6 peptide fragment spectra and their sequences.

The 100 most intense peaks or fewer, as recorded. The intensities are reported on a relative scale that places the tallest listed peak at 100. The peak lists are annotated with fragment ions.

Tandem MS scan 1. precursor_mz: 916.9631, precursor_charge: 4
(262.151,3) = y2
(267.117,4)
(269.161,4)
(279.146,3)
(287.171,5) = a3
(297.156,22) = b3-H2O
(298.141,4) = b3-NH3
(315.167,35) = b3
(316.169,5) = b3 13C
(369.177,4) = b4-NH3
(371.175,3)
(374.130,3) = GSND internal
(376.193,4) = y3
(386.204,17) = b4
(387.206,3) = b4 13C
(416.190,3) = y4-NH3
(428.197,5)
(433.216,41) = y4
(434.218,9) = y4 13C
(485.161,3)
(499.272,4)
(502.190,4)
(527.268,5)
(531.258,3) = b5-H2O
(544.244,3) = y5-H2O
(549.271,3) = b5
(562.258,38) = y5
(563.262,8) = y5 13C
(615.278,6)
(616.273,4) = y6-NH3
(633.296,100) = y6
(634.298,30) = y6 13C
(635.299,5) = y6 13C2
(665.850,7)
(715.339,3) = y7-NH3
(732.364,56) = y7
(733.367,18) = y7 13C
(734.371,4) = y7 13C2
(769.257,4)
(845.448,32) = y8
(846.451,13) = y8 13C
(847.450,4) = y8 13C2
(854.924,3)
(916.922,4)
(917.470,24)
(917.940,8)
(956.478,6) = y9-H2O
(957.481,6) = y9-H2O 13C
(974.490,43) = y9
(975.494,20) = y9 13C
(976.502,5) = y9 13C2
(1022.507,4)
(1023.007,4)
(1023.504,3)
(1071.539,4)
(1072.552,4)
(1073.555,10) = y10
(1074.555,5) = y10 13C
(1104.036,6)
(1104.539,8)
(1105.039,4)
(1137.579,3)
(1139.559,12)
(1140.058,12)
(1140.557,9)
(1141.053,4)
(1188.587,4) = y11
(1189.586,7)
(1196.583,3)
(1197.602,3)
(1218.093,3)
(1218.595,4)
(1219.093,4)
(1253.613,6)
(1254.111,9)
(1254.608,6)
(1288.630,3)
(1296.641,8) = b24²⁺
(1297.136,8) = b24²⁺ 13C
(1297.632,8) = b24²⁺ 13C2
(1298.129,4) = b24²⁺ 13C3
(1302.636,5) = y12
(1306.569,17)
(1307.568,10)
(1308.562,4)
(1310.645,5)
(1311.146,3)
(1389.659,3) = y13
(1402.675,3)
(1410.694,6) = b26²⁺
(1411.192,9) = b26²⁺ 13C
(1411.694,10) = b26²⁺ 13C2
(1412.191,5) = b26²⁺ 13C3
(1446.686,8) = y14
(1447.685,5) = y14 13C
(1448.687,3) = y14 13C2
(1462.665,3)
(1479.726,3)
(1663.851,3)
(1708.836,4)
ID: NSIAYMDEETGNLKKAVILQGSNDVELVAEGNSR
Posterior probability: 90%
Not ruled out: none
Formula: C154H254N44O57S; Source protein: Collagen alpha-2(I) chain (COL1A2, P08123); Residues the ladder does not order: N1-I3, M6-Q20, S33-R34

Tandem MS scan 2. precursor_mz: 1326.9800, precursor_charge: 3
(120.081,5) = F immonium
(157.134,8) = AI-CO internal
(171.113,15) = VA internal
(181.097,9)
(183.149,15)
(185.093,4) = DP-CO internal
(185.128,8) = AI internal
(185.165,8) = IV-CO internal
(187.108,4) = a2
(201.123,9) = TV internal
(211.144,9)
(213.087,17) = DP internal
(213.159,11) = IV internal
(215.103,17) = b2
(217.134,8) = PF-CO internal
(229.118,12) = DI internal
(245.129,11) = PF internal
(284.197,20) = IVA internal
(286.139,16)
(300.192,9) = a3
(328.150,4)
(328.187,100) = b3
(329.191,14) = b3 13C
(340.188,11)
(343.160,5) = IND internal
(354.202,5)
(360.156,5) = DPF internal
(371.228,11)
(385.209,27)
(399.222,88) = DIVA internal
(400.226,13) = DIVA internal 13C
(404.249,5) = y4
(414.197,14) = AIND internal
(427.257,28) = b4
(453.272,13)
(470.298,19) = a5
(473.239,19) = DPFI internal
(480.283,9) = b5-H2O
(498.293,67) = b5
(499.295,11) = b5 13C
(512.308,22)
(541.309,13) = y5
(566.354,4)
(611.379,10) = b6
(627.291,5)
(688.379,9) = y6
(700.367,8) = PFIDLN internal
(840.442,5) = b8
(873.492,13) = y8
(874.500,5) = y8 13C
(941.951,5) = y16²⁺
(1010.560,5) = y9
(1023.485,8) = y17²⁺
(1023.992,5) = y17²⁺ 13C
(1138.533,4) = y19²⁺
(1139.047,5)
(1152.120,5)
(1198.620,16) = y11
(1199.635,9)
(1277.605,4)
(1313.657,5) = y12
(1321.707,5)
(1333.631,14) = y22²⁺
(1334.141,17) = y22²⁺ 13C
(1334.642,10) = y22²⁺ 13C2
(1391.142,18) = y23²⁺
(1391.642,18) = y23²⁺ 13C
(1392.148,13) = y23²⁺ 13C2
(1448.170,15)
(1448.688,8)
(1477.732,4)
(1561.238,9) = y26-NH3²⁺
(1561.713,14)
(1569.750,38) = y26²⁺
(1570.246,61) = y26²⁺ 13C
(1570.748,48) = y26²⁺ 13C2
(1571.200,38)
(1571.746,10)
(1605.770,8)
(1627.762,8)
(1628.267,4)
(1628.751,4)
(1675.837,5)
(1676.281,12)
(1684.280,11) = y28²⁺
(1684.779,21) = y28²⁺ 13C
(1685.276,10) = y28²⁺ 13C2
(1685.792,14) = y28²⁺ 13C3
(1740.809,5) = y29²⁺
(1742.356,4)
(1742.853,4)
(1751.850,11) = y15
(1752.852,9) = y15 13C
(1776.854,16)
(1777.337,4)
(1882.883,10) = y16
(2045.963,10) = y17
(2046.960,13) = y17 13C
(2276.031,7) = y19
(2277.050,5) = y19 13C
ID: VDIVAINDPFIDLNYMVYMFQYDSTHGKFHGTVK as its M+1 isotope
Posterior probability: 90%
Not ruled out: none
Formula: C184H269N43O52S2; Source protein: Glyceraldehyde-3-phosphate dehydrogenase (GAPDH, P04406); Residues the ladder does not order: V1-D2, N7-D8, P9-I11, L13-Y15, M16-V17, F20-Y22, S24-T25, G27-K28, G31-K34

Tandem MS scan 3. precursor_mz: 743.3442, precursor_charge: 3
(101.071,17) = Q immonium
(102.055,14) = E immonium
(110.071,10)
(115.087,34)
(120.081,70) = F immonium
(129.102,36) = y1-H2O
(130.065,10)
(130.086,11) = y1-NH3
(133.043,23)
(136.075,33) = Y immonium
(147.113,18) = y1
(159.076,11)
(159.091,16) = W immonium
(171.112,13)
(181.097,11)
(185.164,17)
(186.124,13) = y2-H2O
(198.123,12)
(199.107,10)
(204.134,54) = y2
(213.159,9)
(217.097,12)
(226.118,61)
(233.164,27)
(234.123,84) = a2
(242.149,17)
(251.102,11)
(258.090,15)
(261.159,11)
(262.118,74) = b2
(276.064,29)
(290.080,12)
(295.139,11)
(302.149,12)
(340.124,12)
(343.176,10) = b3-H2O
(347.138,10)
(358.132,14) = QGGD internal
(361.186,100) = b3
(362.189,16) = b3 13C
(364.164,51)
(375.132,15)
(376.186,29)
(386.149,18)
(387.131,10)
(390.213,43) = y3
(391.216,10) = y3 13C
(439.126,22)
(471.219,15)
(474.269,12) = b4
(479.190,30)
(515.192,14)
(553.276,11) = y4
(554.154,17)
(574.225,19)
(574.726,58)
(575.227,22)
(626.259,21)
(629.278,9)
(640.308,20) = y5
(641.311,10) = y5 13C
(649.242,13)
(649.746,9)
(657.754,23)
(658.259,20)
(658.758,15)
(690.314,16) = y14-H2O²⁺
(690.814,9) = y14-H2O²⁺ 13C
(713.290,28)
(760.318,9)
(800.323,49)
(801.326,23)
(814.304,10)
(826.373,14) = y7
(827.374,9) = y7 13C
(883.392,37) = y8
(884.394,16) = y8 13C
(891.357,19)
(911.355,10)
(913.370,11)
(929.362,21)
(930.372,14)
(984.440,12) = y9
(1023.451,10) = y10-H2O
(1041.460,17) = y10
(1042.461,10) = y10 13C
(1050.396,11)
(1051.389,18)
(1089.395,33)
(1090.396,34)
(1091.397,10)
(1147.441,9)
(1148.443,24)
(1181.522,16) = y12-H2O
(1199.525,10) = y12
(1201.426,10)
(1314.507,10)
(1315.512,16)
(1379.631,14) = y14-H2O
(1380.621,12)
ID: NFVIQGGDPTGTGTGGESYWGK
Posterior probability: 99%
Not ruled out: none
Formula: C98H142N26O34; Source protein: RING-type E3 ubiquitin-protein ligase PPIL2 (PPIL2, Q13356); Residues the ladder does not order: N1-F2, Q5-T10, G11-T12, G16-E17

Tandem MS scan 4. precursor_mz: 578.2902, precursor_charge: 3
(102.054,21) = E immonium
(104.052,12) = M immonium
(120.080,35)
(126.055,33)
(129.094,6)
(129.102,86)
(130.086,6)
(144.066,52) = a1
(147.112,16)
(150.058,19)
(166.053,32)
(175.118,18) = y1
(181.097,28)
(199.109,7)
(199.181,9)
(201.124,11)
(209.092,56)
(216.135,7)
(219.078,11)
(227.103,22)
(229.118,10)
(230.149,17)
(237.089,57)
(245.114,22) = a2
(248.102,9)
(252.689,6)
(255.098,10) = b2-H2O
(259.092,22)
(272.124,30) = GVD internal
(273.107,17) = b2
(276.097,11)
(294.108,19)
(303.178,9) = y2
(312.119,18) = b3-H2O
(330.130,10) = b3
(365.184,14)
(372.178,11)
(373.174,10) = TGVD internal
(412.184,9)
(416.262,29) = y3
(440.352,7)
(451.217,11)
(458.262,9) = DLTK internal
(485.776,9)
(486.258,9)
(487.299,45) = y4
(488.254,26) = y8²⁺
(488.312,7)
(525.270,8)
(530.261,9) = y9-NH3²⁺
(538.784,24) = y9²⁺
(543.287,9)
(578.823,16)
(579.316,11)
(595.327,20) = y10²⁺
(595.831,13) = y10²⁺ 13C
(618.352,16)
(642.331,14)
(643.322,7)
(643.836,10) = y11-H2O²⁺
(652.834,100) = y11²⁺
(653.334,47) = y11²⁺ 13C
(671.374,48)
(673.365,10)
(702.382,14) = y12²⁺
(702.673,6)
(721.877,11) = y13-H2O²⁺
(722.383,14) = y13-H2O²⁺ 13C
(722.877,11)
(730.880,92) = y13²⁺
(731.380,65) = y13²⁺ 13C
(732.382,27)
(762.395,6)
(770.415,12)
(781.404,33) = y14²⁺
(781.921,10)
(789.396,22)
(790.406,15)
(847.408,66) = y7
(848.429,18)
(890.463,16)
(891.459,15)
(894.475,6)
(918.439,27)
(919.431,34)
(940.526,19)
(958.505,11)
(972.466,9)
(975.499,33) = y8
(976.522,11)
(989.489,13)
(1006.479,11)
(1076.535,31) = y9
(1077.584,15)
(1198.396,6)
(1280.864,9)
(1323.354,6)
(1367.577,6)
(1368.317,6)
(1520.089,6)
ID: [+42.0106]-ETGVDLTKDNMALQR
Posterior probability: 99%
Not ruled out: none
Formula: C71H121N21O27S; Source protein: Stress-70 protein, mitochondrial (HSPA9, P38646); Residues the ladder does not order: D9-M11

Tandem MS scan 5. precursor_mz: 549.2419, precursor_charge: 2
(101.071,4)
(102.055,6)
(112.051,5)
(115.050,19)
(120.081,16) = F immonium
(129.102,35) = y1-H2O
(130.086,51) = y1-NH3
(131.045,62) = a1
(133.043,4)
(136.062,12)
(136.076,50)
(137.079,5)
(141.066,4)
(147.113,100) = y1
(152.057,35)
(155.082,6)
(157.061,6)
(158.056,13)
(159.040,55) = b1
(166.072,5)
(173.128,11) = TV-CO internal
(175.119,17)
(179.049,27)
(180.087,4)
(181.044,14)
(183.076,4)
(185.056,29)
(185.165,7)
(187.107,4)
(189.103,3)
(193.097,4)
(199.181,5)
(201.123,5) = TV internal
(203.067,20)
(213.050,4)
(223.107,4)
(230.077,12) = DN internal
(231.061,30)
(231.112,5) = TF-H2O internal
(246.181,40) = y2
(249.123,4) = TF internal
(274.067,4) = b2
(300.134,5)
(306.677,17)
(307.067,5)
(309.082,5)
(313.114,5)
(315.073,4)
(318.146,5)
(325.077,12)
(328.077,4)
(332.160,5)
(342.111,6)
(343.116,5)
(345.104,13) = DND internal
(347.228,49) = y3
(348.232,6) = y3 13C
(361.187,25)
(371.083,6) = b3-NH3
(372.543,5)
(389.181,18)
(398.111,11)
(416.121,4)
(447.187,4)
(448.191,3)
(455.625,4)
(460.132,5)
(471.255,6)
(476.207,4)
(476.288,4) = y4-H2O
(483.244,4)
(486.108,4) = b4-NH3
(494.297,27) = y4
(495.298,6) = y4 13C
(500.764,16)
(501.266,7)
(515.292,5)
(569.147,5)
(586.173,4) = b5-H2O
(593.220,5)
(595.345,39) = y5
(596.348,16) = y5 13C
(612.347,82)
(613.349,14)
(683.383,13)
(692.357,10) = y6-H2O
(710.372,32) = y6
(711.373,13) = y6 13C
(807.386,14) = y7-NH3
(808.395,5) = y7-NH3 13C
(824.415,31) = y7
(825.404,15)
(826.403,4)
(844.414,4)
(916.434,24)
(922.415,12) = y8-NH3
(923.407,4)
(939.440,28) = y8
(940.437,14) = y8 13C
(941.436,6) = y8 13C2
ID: [+43.0058]-N[+0.9840]DNDTFTVK
Posterior probability: 99%
Not ruled out: none
Formula: C45H68N12O20; Residues the ladder does not order: none

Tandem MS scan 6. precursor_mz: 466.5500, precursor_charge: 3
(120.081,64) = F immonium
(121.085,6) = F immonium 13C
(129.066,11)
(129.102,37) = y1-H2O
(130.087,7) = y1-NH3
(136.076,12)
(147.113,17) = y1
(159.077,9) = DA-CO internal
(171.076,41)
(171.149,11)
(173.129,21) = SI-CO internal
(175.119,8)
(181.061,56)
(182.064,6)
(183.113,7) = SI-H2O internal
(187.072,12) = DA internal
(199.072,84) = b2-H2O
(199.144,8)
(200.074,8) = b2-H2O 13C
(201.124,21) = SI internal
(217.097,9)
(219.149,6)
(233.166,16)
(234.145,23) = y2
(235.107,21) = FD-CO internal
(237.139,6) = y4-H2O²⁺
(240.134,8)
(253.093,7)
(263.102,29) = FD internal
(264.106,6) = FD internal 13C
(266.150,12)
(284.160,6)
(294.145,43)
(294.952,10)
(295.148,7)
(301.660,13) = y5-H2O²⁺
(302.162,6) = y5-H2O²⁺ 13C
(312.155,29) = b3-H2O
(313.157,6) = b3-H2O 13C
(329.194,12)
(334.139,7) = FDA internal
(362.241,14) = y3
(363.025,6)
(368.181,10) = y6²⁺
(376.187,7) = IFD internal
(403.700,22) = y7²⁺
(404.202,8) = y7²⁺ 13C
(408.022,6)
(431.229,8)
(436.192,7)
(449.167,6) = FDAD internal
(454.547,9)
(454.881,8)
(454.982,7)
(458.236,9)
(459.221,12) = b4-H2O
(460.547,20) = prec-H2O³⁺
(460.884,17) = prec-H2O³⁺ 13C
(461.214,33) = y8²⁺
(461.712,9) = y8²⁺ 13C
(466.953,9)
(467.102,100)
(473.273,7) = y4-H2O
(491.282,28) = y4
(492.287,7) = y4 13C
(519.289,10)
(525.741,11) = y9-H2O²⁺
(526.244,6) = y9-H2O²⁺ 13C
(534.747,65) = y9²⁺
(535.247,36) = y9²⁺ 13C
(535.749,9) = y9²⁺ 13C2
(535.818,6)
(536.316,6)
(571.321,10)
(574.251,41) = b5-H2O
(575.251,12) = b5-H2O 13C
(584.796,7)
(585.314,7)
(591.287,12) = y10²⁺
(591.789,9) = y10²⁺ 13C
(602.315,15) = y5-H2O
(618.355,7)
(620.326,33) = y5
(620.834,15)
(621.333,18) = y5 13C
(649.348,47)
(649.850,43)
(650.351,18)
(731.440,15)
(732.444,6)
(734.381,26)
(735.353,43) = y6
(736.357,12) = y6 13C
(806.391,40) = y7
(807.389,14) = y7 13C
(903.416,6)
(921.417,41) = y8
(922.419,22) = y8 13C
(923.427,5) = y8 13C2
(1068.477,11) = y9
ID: [+42.0106]-SSIFDADEEKSK
Posterior probability: 90%
Not ruled out: none
Formula: C59H92N14O25; Source protein: ADP-ribosylation factor-binding protein GGA2 (GGA2, Q9UJY4); Residues the ladder does not order: S1-S2

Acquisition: The biological material was derived from Homo sapiens. The protease here was trypsin. MS2 fragmentation method: HCD.